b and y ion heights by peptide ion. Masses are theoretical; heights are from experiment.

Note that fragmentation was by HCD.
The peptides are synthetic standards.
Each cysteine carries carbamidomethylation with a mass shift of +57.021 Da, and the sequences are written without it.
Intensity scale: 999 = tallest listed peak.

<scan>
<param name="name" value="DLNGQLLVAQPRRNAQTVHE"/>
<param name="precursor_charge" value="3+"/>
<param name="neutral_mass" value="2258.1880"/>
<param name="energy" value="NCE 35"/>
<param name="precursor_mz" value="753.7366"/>
<mzs>285.119 866.484 809.942 959.024 229.118 1016.046 754.409 753.400 703.866 930.514 400.183 343.161 148.060 604.318 384.188 668.347 528.241 988.045 938.511 485.235 641.325 924.515 684.331 788.439 798.374 954.475 613.294</mzs>
<intensities>999 946 924 837 805 784 747 581 333 310 260 175 158 109 75 65 64 58 58 51 48 41 39 35 27 26 20</intensities>
<ann>"y2" "y15++" "y14++" "y17++" "b2" "y18++" "b7" "y13++" "y12++" "y16++" "b4" "b3" "y1" "y10++" "y3" "y11++" "b5" "b18++" "b17++" "y4" "b6" "b9" "y6" "b14++" "y7" "y8" "y5"</ann>
</scan>

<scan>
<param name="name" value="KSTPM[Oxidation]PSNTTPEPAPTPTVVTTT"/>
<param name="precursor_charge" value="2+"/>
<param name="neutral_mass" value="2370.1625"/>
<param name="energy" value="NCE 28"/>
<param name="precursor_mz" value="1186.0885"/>
<mzs>718.398 1061.493 1025.512 916.499 975.977 1287.589 561.270 1084.589 926.443 827.393 1310.684 1455.678 1076.036 317.182 960.445 859.398 728.343 221.113 322.161 421.229 776.869 1126.559 520.298 216.134 987.536 819.446 875.919 644.298 1158.546 692.824 1411.731 414.235 1653.779</mzs>
<intensities>999 997 932 795 762 671 591 566 422 409 409 379 342 267 249 193 147 143 125 110 90 72 72 60 59 49 47 35 32 26 24 23 19</intensities>
<ann>"y7" "b10" "b20++" "y9" "b19++" "b12" "b5" "y11" "b18++" "b16++" "y13" "b14" "b21++" "b3" "b9" "b8" "b14++" "y2" "y3" "y4" "b15++" "b22++" "y5" "b2" "y10" "y8" "b17++" "b12++" "b11" "b13++" "y14" "b4" "b16"</ann>
</scan>

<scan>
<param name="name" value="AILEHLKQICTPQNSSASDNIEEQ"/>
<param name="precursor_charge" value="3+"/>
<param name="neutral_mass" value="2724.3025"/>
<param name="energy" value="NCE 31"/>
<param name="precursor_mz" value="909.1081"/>
<mzs>147.076 1104.539 1307.714 276.119 1046.636 677.398 1161.081 1225.603 1047.518 564.314 603.837 867.454 766.916 823.938 405.162 185.128</mzs>
<intensities>999 406 261 244 197 181 168 149 104 100 67 63 62 57 49 47</intensities>
<ann>"y1" "b20++" "b11" "y2" "b9" "b6" "b21++" "b22++" "b19++" "b5" "b10++" "b15++" "b13++" "b14++" "y3" "b2"</ann>
</scan>

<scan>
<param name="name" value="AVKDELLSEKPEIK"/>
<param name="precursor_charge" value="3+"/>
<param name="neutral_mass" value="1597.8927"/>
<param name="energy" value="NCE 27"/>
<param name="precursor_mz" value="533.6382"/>
<mzs>714.901 260.197 670.359 650.853 656.361 830.462 171.113 147.113 486.292 415.735 769.445 543.277 472.277 614.387 726.901 528.819 743.430 593.340 943.546 307.697 764.435 985.520 414.235 856.477 428.742 328.684 372.219 385.226 557.311 1113.615 605.838 243.650 1185.672 1056.630 493.264 389.239 1300.699</mzs>
<intensities>999 674 430 402 284 227 214 193 181 164 101 83 83 76 71 70 66 52 49 43 39 39 38 22 19 19 19 18 14 12 9 6 6 5 4 4 4</intensities>
<ann>"y12++" "y2" "b12++" "y11++" "b6" "y7" "b2" "y1" "y4" "y7++" "b7" "b5" "y8++" "y5" "b13++" "y9++" "y6" "y10++" "y8" "y5++" "y13++" "b9" "b4" "b8" "b8++" "b6++" "y6++" "b7++" "b10++" "b10" "b11++" "y4++" "y10" "y9" "b9++" "y3" "y11"</ann>
</scan>

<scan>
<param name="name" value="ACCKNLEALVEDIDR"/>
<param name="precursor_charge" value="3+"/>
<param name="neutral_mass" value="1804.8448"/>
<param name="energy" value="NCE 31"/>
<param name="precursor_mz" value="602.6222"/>
<mzs>647.299 746.368 518.257 474.207 947.407 403.230 175.119 930.489 859.452 438.689 232.075 1060.491 876.370 634.244 290.146 530.749 373.688 392.106 787.896 374.167 1059.532 520.201 1286.659 707.880 1172.616 317.625 430.230 580.284 1159.560 202.119 324.153</mzs>
<intensities>999 799 410 305 282 252 217 200 189 180 111 105 83 79 66 56 52 41 38 37 28 20 13 13 8 8 8 6 5 5 4</intensities>
<ann>"y5" "y6" "y4" "b8++" "b8" "y3" "y1" "y8" "y7" "b7++" "b2" "b9" "b7" "b5" "y2" "b9++" "y6++" "b3" "y13++" "b6++" "y9" "b4" "y11" "y12++" "y10" "b5++" "y7++" "b10++" "b10" "y3++" "y5++"</ann>
</scan>

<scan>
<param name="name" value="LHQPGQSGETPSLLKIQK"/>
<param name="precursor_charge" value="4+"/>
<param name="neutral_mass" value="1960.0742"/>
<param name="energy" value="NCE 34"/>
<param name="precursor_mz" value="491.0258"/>
<mzs>379.209 463.805 251.150 926.603 147.113 533.283 514.329 516.350 829.551 629.434 388.255 607.361 650.877 267.145 742.519 661.342 1027.651 275.171 415.279 331.174 723.373 578.850 434.254 805.395</mzs>
<intensities>999 694 595 497 370 318 309 201 201 193 178 162 149 133 127 115 93 87 69 58 56 46 39 36</intensities>
<ann>"b3" "y8++" "b2" "y8" "y1" "b5" "y9++" "y4" "y7" "y5" "y3" "y11++" "y12++" "b5++" "y6" "b6" "y9" "y2" "y7++" "b6++" "b14++" "y10++" "y12+++" "b8"</ann>
</scan>

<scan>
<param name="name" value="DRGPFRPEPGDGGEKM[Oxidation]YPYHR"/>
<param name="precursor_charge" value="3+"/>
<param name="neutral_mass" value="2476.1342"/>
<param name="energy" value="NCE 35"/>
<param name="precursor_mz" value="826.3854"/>
<mzs>612.791 175.119 478.241 555.278 572.294 735.357 272.135 365.193 734.334 798.382 312.178 641.302 953.431 1253.573 627.290 413.720 729.379 329.157 475.241 882.393 1010.488 1103.510 955.474 669.813 1224.576 761.841 1052.527 526.767</mzs>
<intensities>999 658 418 320 296 187 172 157 79 77 77 56 52 48 44 44 39 35 35 30 26 24 23 21 20 20 20 15</intensities>
<ann>"b11++" "y1" "b8++" "b10++" "y4" "y5" "b2" "b6++" "b14++" "b15++" "y2" "b12++" "b17++" "y10" "y10++" "b7++" "b6" "b3" "y3" "y6" "y7" "y19++" "b8" "b13++" "b11" "y13++" "b9" "b9++"</ann>
</scan>

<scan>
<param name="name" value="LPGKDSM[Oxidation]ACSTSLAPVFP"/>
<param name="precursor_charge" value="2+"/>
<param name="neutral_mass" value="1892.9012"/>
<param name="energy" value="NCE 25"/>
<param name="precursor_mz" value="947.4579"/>
<mzs>816.392 889.926 459.260 1435.656 263.139 718.331 766.858 530.297 1364.618 1631.777 116.071</mzs>
<intensities>999 914 818 661 654 320 174 136 62 51 36</intensities>
<ann>"b8" "b17++" "y4" "b14" "y2" "b14++" "b15++" "y5" "b13" "b16" "y1"</ann>
</scan>